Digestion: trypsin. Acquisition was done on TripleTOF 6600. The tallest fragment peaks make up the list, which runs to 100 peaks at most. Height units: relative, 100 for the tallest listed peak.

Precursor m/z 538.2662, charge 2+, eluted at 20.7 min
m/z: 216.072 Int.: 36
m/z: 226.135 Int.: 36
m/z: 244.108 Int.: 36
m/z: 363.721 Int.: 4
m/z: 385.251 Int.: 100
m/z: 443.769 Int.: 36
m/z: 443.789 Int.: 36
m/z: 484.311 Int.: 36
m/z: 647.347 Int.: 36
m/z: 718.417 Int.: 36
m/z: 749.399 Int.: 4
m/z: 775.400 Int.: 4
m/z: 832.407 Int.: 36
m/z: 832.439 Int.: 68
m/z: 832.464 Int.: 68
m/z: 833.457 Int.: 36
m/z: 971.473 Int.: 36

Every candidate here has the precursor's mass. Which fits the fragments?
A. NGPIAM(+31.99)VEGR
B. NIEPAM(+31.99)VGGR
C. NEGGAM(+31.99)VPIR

C; NEGGAM(+31.99)VPIR. Matched b and y ions per candidate: 0 for A, 0 for B and 6 for C.

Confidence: 0.90
Peak identities: 385.251 [y_3], 484.311 [y_4], 647.347 [y_5], 718.417 [y_6], 775.400 [y_7], 832.439 [y_8]